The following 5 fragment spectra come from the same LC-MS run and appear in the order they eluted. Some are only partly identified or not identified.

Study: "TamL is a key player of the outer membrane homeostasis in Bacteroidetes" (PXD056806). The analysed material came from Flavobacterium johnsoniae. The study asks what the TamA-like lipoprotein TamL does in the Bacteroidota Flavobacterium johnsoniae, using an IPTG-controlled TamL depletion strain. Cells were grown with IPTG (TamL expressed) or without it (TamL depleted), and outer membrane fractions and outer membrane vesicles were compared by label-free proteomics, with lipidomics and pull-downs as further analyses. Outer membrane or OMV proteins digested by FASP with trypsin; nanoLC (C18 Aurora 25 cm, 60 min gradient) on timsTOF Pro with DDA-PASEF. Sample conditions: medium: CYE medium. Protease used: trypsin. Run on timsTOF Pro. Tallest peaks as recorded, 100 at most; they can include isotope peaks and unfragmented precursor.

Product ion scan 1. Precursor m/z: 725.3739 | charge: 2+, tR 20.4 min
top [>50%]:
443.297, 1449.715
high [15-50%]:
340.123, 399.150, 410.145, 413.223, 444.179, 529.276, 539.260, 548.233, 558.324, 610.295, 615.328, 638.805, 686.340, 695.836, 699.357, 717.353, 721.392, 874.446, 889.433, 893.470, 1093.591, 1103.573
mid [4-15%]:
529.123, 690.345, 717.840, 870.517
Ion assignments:
443.30  y4
558.32  y5 +D
721.39  y6 +Y
893.47  y8 +AT
1093.59  y10 +SI
444.18  b5
340.12  b4-NH3
539.26  b6-H2O
610.30  b7-H2O
Top candidate: ANNGSIATYDPAKK
Probability correct: 90%
Error: +5.0 ppm; Intensity explained: 39%; Cleavages seen: 6 of 13; Residues the ladder does not order: A1-G4, A7-T8, P11-K14

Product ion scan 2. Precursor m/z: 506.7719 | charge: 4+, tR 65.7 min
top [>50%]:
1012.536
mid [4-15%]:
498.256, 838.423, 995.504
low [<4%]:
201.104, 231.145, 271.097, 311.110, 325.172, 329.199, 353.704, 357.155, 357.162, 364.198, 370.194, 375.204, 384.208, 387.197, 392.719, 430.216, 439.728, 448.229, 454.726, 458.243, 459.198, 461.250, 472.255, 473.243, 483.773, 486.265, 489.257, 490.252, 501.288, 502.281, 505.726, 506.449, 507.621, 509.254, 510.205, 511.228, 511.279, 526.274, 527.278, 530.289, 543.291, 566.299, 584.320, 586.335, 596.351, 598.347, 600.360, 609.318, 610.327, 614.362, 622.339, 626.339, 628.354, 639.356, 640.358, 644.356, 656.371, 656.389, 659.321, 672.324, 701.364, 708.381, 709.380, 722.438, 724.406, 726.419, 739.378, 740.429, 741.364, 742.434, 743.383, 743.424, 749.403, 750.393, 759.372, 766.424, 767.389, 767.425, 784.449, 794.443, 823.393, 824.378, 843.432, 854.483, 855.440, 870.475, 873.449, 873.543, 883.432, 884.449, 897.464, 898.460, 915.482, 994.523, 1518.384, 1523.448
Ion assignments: none made
Top candidate: none found

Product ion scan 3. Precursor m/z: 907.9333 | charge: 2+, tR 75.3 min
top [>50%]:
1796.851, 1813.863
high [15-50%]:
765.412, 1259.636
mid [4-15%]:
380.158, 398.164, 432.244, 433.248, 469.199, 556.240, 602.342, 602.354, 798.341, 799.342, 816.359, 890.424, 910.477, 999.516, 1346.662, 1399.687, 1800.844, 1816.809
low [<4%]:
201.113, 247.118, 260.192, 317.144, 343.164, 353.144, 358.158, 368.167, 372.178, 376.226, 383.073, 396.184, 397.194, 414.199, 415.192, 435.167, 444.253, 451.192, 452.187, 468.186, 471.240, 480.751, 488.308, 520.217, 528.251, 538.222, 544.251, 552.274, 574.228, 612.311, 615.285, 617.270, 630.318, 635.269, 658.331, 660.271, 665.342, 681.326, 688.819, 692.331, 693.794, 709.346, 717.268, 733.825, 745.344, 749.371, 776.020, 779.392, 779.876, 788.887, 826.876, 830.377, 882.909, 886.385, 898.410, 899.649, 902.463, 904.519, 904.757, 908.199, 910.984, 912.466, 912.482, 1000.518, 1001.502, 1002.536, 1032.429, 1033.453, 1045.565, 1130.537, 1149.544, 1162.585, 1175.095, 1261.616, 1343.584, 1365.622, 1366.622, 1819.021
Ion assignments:
552.27  y4
358.16  b3 +IDE
471.24  b4 +L
886.39  b7 +WDN
898.41  parent-NH3++
Top candidate: IDELWDNVFEYNQK with an M+2 precursor
Probability correct: 40%

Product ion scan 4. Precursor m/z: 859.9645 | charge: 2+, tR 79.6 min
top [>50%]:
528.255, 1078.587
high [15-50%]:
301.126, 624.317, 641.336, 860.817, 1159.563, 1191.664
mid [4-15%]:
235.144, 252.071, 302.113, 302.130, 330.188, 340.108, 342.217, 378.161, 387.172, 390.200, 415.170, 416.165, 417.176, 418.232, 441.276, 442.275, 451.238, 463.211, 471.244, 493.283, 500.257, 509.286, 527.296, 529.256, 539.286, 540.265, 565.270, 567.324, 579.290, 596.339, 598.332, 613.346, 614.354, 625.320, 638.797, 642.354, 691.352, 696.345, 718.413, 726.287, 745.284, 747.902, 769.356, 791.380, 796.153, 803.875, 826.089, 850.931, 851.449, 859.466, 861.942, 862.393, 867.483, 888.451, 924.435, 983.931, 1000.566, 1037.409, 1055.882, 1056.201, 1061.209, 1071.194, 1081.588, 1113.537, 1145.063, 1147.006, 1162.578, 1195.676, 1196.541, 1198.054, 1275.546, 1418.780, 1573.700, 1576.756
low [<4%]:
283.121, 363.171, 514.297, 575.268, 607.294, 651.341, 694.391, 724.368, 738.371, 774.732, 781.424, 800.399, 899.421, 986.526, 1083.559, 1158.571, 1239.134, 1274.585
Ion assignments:
418.23  y4
694.39  y6 +YI
781.42  y7 +S
1078.59  y10 +PSL
1191.66  y11 +L
596.34  y11++
1418.78  y13 +NI
301.13  b2 +NW
415.17  b3 +N
528.26  b4 +I
641.34  b5 +L
514.30  y5-NH3
283.12  b2-H2O
624.32  b5-NH3
387.17  a3
500.26  a4
613.35  a5
851.45  parent-NH3++
527.30  internal-WNIL
302.13  b2 13C
529.26  b4 13C
625.32  b5-NH3 13C
Top candidate: NWNILPSLSYIGVSR
Probability correct: 75%

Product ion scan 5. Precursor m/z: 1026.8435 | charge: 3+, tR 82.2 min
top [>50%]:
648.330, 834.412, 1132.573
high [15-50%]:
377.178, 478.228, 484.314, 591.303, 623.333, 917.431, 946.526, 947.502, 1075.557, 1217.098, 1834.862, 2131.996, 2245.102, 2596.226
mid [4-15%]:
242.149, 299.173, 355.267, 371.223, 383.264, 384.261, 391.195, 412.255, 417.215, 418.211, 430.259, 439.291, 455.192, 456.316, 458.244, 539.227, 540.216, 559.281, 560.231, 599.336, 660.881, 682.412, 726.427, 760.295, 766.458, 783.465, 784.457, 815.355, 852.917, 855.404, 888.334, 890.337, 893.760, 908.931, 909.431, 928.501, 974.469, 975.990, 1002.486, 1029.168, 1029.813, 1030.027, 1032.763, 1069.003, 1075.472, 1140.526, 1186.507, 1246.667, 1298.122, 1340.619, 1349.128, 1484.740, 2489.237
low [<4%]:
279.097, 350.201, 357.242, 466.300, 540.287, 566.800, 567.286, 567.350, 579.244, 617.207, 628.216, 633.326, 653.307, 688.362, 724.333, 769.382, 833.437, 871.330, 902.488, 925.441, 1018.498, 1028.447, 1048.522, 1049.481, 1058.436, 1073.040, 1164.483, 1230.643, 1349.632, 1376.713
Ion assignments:
377.18  y3 +SDR
478.23  y4 +T
591.30  y5 +L
648.33  y6 +G
834.41  y7 +W
947.50  y8 +I
1075.56  y9 +Q
1132.57  y10 +G
566.80  y10++
623.33  y11++ +I
769.38  y13++ +YE
855.40  y15++ +DG
1298.12  y22++
383.26  b4
484.31  b5 +T
682.41  b7 +PT
783.47  b8 +T
946.53  b9 +Y
1484.74  b13
2132.00  b19
2245.10  b20 +I
466.30  b5-H2O
928.50  b9-H2O
456.32  a5
242.15  internal-QI
279.10  internal-YD
299.17  internal-IGQ
412.26  internal-IGQI
Top candidate: LGLVTPTTYPYYDGYEIGQIWGLTSDR
Probability correct: 99%
Error: +2.1 ppm; Intensity explained: 58%; Cleavages seen: 17 of 26; Residues the ladder does not order: L1-V4, P6-T7, P10-Y12, Y15-E16, S25-R27